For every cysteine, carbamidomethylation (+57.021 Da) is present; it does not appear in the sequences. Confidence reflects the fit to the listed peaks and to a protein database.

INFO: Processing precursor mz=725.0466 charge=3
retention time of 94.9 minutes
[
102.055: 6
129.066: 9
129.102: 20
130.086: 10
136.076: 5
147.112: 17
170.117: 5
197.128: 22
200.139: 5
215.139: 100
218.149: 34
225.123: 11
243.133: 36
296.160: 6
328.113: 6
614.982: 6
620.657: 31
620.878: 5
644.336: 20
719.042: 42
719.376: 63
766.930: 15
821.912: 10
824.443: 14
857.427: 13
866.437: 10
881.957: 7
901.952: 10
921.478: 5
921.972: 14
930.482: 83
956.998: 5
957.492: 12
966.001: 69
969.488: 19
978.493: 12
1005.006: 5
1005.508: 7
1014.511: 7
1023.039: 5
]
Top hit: EIAPDDYERINRQLIEAK (99%)
PTMs: none
Molecular formula: C94H153N27O32
Explained intensity: 89%
Protein match: Phospholipid-transporting ATPase IG (ATP11C, Q8NB49)
Position in protein: 605-622
Fragment ions:
- y1, 147.112
- y2, 218.149
- y10 2+, 620.878
- y12 2+, 766.930
- y13 2+, 824.443
- y14 2+, 881.957
- y15 2+, 930.482
- y15 3+, 620.657
- y16 2+, 966.001
- y16 3+, 644.336
- b2, 243.133
- b14 2+, 857.427
- b16 2+, 978.493
- y1-H2O, 129.102
- y1-NH3, 130.086
- y2-H2O, 200.139
- y15-H2O 2+, 921.478
- y15-NH3 2+, 921.972
- y16-H2O 2+, 956.998
- y16-NH3 2+, 957.492
- b2-H2O, 225.123
- b3-H2O, 296.160
- b16-H2O 2+, 969.488
- b17-H2O 2+, 1005.006
- a1, 102.055
- a2, 215.139
- precursor-H2O 3+, 719.042
- precursor-NH3 3+, 719.376
- internal PDD, 328.113
- imm. Y, 136.076
- b17-H2O 2+ 13C, 1005.508

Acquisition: In terms of species, the sample is from Homo sapiens. Experimental condition: method: Q Exactive, LC-MS/MS. The sample was digested using trypsin. The method of fragmentation was HCD.